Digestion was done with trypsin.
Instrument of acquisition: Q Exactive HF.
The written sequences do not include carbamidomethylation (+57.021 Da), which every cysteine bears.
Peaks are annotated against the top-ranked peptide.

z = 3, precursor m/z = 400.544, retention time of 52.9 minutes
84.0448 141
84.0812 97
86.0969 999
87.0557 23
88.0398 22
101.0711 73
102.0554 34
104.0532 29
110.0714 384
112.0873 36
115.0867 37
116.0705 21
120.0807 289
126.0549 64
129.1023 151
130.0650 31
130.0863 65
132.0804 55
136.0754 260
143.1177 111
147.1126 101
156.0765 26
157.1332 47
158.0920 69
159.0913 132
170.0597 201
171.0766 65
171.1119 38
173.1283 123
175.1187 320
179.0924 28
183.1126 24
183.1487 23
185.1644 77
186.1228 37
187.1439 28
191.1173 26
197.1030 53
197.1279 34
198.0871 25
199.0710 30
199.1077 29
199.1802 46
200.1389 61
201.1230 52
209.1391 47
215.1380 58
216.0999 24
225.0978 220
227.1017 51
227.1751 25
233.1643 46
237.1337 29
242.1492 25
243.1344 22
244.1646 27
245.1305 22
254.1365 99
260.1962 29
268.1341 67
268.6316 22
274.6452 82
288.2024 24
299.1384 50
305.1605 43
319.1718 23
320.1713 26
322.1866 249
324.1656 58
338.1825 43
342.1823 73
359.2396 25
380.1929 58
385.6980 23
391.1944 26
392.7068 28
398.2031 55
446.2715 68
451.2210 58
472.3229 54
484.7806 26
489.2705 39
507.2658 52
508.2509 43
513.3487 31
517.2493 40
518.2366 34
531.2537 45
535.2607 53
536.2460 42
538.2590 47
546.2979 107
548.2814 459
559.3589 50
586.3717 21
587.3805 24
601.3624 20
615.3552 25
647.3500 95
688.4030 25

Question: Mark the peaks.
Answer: y1 +R 175.1187; y2 +F 322.1866; y4 +PE 548.2814; y4²⁺ 274.6452; y5 +V 647.3500; y6²⁺ +H 392.7068; b2 +QS 216.0999; y1-NH3 158.0920; y2-NH3 305.1605; y4-NH3 531.2537; b2-H2O 198.0871; b2-NH3 199.0710; b4-H2O 398.2031; b5-H2O 535.2607; b5-NH3 536.2460; b5-H2O²⁺ 268.1341; a1 101.0711; internal SL-CO 173.1283; internal SL-H2O 183.1126; internal SH-CO 197.1030; internal VP 197.1279; internal PE-CO 199.1077; internal SL 201.1230; internal HV-CO 209.1391; internal SH 225.0978; internal PE 227.1017; internal HV 237.1337; internal LSH-H2O 320.1713; internal SHV 324.1656; internal LSH 338.1825; E-H2O immonium 84.0448; L/I immonium 86.0969; E immonium 102.0554; H immonium 110.0714; R-NH3 immonium 112.0873; F immonium 120.0807

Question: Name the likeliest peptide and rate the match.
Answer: QSLSHVPEFR
Certainty: 99%

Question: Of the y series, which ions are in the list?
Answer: y1, y2, y4, y5 and y6.

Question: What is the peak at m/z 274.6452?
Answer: m/z 274.6452 is y4²⁺: the last 4 residues (PEFR), charge 2+.

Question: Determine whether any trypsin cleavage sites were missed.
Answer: No missed sites.